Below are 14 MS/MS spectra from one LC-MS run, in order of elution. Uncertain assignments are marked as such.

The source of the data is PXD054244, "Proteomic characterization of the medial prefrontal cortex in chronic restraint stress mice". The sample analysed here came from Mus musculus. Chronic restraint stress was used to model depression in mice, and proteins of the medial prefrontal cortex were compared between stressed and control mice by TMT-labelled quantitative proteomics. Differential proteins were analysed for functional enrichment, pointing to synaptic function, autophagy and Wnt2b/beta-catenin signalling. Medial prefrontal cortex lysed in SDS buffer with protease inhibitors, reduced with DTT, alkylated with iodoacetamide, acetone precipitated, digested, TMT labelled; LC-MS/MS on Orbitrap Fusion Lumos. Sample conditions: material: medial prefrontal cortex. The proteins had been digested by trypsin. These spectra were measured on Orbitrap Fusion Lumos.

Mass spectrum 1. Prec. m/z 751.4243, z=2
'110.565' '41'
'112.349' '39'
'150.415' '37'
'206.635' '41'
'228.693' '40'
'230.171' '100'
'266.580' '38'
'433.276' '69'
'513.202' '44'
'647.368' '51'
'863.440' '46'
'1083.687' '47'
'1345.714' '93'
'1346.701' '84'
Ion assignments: 433.276 b1+, 647.368 b3+, 863.440 b5+
Assignment: (+304.21)-QVDESSTK(+304.21)
Est. probability: 0.90
Modified residues: a TMTpro tag on the N-terminus and a TMTpro tag on K8
Mass error: +4.0 ppm
From protein: General transcription and DNA repair factor IIH helicase/translocase subunit XPB (Ercc3, P49135)

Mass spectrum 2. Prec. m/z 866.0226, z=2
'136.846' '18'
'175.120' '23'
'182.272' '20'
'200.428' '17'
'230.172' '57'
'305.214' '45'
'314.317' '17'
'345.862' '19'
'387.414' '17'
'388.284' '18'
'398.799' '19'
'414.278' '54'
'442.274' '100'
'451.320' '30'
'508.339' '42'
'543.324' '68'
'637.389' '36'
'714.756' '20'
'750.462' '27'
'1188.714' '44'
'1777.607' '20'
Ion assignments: 305.214 intact tag, 414.278 a1+, 442.274 b1+, 451.320 y1+, 508.339 y2+, 543.324 b2+, 637.389 y3+, 750.462 y4+, 1188.714 y8+
Assignment: (+304.21)-HTPVLELEGK(+304.21)
Est. probability: 0.99
Modified residues: a TMTpro tag on the N-terminus and a TMTpro tag on K10
Mass error: +4.8 ppm
From protein: Adenylyl cyclase-associated protein 2 (Cap2, Q9CYT6)

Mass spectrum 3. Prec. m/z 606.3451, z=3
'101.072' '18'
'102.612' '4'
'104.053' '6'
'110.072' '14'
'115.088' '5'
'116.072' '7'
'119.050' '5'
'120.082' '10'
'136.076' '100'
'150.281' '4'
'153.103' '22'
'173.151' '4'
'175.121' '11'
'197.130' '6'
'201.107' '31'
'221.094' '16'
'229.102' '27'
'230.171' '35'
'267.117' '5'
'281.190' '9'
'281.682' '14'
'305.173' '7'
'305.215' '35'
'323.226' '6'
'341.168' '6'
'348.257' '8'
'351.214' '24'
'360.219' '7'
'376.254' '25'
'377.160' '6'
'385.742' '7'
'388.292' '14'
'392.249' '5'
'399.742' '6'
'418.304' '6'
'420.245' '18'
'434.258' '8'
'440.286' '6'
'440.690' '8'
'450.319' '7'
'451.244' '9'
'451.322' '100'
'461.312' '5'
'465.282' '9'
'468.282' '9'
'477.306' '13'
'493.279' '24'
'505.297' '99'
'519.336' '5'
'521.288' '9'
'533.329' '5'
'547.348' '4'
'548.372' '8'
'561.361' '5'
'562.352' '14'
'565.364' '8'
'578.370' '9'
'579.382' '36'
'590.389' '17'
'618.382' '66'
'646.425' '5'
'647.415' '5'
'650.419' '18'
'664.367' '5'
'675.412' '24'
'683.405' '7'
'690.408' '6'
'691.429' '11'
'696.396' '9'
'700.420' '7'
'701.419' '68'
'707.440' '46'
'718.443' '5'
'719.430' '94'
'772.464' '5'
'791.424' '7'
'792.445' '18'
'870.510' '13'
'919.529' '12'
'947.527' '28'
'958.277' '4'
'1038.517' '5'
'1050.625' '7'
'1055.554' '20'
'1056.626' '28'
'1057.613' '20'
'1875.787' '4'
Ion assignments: 101.072 immonium Q, 104.053 immonium M, 136.076 immonium Y, 201.107 int(PM-CO), 221.094 int(YG), 229.102 int(PM), 281.682 y2-NH3++, 305.215 intact tag, 348.257 a1+, 376.254 b1+, 451.322 y1+, 477.306 a2+, 505.297 b2+, 562.352 y2-NH3+, 579.382 y2+, 590.389 a3+, 618.382 b3+, 650.419 y3+, 690.408 y4-NH3+, 701.419 b4-H2O+, 707.440 y4+, 719.430 b4+, 870.510 y5+, 919.529 a6+, 947.527 b6+
Assignment: (+304.21)-AEITPMYGAQK(+304.21)
Est. probability: 0.99
Modified residues: a TMTpro tag on the N-terminus and a TMTpro tag on K11
Mass error: +4.7 ppm
From protein: Growth hormone-inducible transmembrane protein (Ghitm, Q91VC9)

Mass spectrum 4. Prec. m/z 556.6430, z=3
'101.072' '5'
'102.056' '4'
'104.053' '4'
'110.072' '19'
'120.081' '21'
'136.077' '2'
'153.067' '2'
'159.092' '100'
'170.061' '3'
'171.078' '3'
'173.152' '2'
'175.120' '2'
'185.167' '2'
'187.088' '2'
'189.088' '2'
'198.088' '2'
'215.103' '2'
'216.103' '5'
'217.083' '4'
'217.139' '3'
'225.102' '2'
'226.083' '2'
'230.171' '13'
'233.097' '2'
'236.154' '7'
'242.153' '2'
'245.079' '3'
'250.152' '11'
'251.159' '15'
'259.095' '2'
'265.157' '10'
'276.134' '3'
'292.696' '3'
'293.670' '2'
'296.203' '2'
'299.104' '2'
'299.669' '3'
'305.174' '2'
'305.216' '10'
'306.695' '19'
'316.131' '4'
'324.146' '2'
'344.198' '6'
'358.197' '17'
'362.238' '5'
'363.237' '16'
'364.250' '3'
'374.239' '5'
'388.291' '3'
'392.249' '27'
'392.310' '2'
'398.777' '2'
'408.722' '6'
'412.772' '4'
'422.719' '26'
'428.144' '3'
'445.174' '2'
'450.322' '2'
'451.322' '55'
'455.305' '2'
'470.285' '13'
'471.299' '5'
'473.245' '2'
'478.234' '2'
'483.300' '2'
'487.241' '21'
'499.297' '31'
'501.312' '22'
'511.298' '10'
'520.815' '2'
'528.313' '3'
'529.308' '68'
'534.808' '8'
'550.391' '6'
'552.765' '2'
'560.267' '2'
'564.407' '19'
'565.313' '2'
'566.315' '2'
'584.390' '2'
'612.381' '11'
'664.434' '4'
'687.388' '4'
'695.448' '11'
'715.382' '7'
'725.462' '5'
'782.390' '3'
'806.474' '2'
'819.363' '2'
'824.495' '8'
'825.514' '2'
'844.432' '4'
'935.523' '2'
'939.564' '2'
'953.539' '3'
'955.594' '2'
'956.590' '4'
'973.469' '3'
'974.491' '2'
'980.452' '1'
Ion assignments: 102.056 immonium E, 104.053 immonium M, 110.072 immonium H, 159.092 immonium W, 259.095 int(EE), 265.157 b2++, 305.216 intact tag, 316.131 int(WE), 324.146 int(HW), 358.197 b3++, 364.250 a1+, 392.249 b1+, 422.719 b4++, 445.174 int(WEE), 451.322 y1+, 478.234 b5-H2O++, 487.241 b5++, 501.312 a2+, 511.298 b2-H2O+, 529.308 b2+, 552.765 b6++, 564.407 y2+, 687.388 a3+, 695.448 y3+, 715.382 b3+, 806.474 y4-H2O+, 824.495 y4+, 844.432 b4+, 935.523 y5-H2O+, 953.539 y5+, 973.469 b5+
Assignment: (+304.21)-SHWEEMLK(+304.21)
Est. probability: 0.99
Modified residues: a TMTpro tag on the N-terminus and a TMTpro tag on K8
Mass error: +4.4 ppm
From protein: Synaptotagmin-13 (Syt13, Q9EQT6)

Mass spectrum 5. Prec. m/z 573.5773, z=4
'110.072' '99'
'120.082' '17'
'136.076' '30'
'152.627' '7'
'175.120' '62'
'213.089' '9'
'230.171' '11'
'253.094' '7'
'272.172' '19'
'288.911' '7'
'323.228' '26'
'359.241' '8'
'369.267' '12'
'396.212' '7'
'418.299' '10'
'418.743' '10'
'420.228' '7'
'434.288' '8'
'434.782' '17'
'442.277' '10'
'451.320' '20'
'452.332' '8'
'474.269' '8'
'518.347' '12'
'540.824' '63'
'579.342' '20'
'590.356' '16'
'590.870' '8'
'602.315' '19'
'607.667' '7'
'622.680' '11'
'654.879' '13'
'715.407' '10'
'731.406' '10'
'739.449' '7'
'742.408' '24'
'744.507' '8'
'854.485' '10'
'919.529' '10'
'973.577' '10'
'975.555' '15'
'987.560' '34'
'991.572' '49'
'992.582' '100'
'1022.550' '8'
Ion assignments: 110.072 immonium H, 136.076 immonium Y, 175.120 y1+, 213.089 int(PD), 272.172 y2+, 369.267 b1++, 434.782 b2++, 540.824 b4++, 579.342 y5+, 590.356 b5++, 654.879 b6++, 742.408 y6+
Assignment: (+304.21)-K(+304.21)MPDVEQLYGLHPR
Est. probability: 0.99
Modified residues: a TMTpro tag on the N-terminus and a TMTpro tag on K1
Mass error: +2.1 ppm
From protein: F-box only protein 38 (Fbxo38, Q8BMI0)

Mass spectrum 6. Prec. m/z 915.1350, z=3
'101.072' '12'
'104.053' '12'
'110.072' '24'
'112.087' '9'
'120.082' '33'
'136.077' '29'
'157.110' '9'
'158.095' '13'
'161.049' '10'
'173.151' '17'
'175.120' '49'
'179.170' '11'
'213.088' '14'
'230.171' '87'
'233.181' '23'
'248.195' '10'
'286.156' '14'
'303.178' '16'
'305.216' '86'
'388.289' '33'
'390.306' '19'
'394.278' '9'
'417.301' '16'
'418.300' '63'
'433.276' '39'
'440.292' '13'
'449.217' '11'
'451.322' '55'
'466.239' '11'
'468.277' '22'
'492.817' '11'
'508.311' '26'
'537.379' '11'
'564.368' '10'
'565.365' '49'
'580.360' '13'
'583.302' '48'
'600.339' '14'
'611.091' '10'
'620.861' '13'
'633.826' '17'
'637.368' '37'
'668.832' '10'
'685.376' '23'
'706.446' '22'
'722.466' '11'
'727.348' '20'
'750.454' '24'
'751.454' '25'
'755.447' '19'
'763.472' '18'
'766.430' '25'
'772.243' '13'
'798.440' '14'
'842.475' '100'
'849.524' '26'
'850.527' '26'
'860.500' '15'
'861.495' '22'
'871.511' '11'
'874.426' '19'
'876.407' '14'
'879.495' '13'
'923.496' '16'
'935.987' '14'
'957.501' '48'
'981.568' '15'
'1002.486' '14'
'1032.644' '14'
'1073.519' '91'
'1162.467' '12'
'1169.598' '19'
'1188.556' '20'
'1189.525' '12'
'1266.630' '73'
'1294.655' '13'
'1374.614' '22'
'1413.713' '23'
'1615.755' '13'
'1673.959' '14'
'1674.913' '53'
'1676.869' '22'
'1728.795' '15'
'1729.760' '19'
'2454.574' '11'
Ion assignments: 101.072 immonium Q, 112.087 immonium R-NH3, 120.082 immonium F, 136.077 immonium Y, 157.110 y1-H2O+, 158.095 y1-NH3+, 175.120 y1+, 286.156 y2-NH3+, 303.178 y2+, 305.216 intact tag, 449.217 y3-NH3+, 466.239 y3+, 468.277 b1+, 508.311 b3++, 583.302 b2+, 620.861 b5++, 685.376 b6++, 727.348 y5+, 874.426 y6+, 1002.486 y7+, 1073.519 y8+, 1188.556 y9+, 1374.614 y10+, 1728.795 y13+
Assignment: (+304.21)-YDK(+304.21)PQEWDAQFFNYQR
Est. probability: 0.99
Modified residues: a TMTpro tag on the N-terminus and a TMTpro tag on K3
Mass error: +5.3 ppm

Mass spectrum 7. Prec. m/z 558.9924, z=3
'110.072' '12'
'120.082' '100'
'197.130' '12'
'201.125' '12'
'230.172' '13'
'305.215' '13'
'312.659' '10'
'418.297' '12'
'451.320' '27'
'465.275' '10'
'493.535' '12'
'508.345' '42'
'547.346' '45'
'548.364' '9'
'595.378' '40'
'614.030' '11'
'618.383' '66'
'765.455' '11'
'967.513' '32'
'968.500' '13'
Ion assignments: 120.082 immonium F, 201.125 int(LS), 305.215 intact tag, 418.297 b1+, 451.320 y1+, 508.345 y2+, 547.346 b2+, 595.378 y3+, 618.383 b3+, 765.455 b4+, 967.513 b6+
Assignment: (+304.21)-LEAFSDLSGK(+304.21)
Est. probability: 0.99
Modified residues: a TMTpro tag on the N-terminus and a TMTpro tag on K10
Mass error: +4.1 ppm

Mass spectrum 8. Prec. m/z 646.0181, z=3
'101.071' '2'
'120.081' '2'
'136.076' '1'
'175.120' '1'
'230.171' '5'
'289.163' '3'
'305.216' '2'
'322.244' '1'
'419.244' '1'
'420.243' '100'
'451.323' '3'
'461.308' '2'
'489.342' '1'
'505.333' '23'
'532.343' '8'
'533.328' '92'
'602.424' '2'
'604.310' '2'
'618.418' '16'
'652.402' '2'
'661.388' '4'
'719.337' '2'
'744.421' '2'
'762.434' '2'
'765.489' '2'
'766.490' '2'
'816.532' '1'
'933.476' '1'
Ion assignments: 101.071 immonium Q, 175.120 y1+, 289.163 y2+, 305.216 intact tag, 461.308 b2+, 532.343 b3+, 604.310 y5+, 661.388 b4+, 719.337 y6+, 744.421 b5-H2O+, 762.434 b5+, 933.476 y8+
Assignment: (+304.21)-GVAETLQTLDLSDNR
Est. probability: 0.90
Modified residues: a TMTpro tag on the N-terminus
Mass error: +4.7 ppm
From protein: Leucine-rich repeat-containing protein 3B (Lrrc3b, Q8VCH9)

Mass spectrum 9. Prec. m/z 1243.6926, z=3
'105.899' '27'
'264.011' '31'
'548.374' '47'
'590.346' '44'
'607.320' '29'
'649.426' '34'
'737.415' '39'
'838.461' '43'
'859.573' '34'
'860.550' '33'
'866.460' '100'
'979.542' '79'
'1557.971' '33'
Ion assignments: 548.374 y2+, 590.346 b3+, 649.426 y3+, 737.415 b4+, 838.461 a5+, 859.573 y5+, 866.460 b5+, 979.542 b6+
Assignment: (+304.21)-GLDFEIPPPSPPLNLHELSGPAEGTPLTPK(+304.21)
Est. probability: 0.60

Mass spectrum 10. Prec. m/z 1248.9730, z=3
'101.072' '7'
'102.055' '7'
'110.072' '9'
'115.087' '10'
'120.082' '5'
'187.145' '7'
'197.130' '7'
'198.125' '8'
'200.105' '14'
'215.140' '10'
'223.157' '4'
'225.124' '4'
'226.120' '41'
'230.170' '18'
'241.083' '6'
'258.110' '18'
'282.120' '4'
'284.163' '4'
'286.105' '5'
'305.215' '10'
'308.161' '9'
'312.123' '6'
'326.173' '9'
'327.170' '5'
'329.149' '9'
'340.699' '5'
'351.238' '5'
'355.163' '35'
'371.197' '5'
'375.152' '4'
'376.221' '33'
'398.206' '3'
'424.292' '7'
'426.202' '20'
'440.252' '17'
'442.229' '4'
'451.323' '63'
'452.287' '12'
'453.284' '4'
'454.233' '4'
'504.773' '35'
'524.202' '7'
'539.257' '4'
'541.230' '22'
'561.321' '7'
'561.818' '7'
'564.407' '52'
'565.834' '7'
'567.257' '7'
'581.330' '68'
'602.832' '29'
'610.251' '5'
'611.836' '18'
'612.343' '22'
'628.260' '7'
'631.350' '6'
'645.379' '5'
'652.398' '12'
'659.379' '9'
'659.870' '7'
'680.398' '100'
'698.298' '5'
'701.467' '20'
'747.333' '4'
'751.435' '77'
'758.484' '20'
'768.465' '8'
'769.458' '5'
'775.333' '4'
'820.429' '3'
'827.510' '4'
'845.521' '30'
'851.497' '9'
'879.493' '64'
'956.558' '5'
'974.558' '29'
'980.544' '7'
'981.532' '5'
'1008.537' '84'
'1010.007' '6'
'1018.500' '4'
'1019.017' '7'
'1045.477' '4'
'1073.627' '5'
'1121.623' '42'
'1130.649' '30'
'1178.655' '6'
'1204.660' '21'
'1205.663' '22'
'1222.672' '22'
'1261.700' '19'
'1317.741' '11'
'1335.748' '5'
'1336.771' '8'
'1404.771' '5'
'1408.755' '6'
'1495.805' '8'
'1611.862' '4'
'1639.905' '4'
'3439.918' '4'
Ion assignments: 101.072 immonium Q, 102.055 immonium E, 110.072 immonium H, 120.082 immonium F, 187.145 int(LT-CO), 197.130 int(LT-H2O), 198.125 int(PQ-CO), 200.105 int(AQ), 215.140 int(LT), 226.120 int(PQ), 258.110 int(QE), 282.120 int(SGH), 305.215 intact tag, 329.149 int(AQE), 351.238 y3++, 355.163 int(PQE), 371.197 int(QEL), 375.152 int(SSEA), 424.292 a1+, 426.202 int(EAPQ), 442.229 int(AQEL), 451.323 y1+, 452.287 b1+, 541.230 int(PQEAD), 564.407 y2+, 565.834 y8++, 581.330 b2+, 628.260 int(PQEADS), 631.350 y9++, 652.398 a3+, 680.398 b3+, 701.467 y3+, 751.435 b4+, 758.484 y4+, 827.510 y5-H2O+, 845.521 y5+, 851.497 a5+, 879.493 b5+, 956.558 y6-H2O+, 974.558 y6+, 980.544 a6+, 1008.537 b6+, 1010.007 y16-NH3++, 1018.500 y16++, 1073.627 y7+, 1121.623 b7+, 1130.649 y8+, 1204.660 b8-H2O+, 1205.663 b8-H2O+ isotope, 1222.672 b8+, 1261.700 y9+, 1317.741 b9-H2O+, 1335.748 b9+, 1404.771 b10-H2O+, 1408.755 y10+, 1495.805 y11+
Assignment: (+304.21)-FEVAQELTLSSEAPQEADSFMGVESGHIK(+304.21)
Est. probability: 0.99
Modified residues: a TMTpro tag on the N-terminus and a TMTpro tag on K29
Mass error: +3.3 ppm
From protein: Microtubule-associated protein 2 (Map2, P20357)

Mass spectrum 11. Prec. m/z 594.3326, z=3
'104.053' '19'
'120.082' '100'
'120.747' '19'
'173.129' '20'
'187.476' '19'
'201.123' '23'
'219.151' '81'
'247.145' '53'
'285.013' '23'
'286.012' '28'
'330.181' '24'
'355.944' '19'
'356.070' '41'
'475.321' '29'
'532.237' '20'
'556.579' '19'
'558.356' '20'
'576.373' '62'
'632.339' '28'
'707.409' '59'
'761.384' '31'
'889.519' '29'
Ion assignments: 104.053 immonium M, 475.321 b2+, 558.356 b3-H2O+, 576.373 b3+, 632.339 y5+, 707.409 b4+, 761.384 y6+, 889.519 b6-H2O+
Assignment: (+304.21)-VATMLSLESELQR
Est. probability: 0.90
Modified residues: a TMTpro tag on the N-terminus
Mass error: +1.9 ppm
From protein: Kinesin heavy chain isoform 5A (Kif5a, P33175)

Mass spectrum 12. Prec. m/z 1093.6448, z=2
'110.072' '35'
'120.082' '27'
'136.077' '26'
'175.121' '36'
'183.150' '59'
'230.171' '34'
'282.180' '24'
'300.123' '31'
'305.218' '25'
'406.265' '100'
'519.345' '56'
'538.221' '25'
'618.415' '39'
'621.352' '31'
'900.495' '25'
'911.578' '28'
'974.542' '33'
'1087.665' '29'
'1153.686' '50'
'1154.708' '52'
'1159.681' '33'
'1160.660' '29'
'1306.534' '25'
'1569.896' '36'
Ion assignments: 175.121 y1+, 305.218 intact tag, 406.265 b1+, 519.345 b2+, 618.415 b3+, 911.578 y8+, 1153.686 y10+
Assignment: (+304.21)-TLVGSGVDELPSNILLVR
Est. probability: 0.90
Modified residues: a TMTpro tag on the N-terminus
Mass error: +4.9 ppm
From protein: E3 ubiquitin-protein ligase SH3RF1 (Sh3rf1, Q69ZI1)

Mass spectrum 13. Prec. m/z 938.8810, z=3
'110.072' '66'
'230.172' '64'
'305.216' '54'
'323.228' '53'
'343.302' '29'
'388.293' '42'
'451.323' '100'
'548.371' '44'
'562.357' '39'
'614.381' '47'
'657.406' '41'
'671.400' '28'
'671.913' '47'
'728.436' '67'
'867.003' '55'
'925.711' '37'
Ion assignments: 305.216 intact tag, 451.323 y1+, 562.357 b5++, 614.381 y2+, 671.400 b7++, 728.436 y3+, 867.003 b10++
Assignment: (+304.21)-TGK(+304.21)LDAFIYDAAVLNYK(+304.21)
Est. probability: 0.90
Modified residues: a TMTpro tag on the N-terminus, a TMTpro tag on K3 and a TMTpro tag on K17
Mass error: +2.2 ppm
From protein: Glutamate receptor ionotropic, NMDA 2A (Grin2a, P35436)

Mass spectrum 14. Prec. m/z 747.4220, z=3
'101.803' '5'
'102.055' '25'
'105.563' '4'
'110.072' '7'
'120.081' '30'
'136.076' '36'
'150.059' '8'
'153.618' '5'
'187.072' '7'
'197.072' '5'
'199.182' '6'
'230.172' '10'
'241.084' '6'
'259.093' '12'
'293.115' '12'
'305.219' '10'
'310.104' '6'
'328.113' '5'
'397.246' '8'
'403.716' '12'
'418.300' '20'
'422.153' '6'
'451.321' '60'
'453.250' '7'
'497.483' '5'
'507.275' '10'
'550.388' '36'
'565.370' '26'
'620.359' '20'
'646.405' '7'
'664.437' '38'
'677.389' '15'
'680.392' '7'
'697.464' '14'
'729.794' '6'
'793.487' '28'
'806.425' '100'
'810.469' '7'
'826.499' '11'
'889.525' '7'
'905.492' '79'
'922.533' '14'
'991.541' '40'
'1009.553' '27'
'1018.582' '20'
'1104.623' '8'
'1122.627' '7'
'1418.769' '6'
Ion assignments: 102.055 immonium E, 120.081 immonium F, 136.076 immonium Y, 241.084 int(EE-H2O), 259.093 int(EE), 293.115 int(YE), 418.300 b1+, 451.321 y1+, 550.388 y2+, 565.370 b2+, 664.437 b3+, 697.464 y3+, 793.487 b4+, 826.499 y4+, 922.533 b5+, 991.541 b6-H2O+, 1009.553 b6+, 1104.623 b7-H2O+, 1122.627 b7+
Assignment: (+304.21)-IFVEESIYEEFVK(+304.21)
Est. probability: 0.99
Modified residues: a TMTpro tag on the N-terminus and a TMTpro tag on K13
Mass error: +7.5 ppm
From protein: Retinal dehydrogenase 2 (Aldh1a2, Q62148)